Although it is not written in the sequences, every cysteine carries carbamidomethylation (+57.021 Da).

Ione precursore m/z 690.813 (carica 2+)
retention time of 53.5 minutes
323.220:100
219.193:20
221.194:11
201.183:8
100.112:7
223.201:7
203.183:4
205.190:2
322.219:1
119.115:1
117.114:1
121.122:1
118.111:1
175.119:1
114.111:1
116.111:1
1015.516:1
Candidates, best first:
#1 (+42.01)-GISQEQMNEFR [about even, 60%]
#2 none of these [about even, 40%]
Fragment assignments: 175.119 [y(1) +R]

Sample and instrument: Sample from Homo sapiens. Sample conditions: run type: fraction series; material: post-mortem brain tissue; clinical group: dementia; fraction: ERLIC fraction 10. Enzyme used for proteolysis: trypsin. Fragmentation | HCD.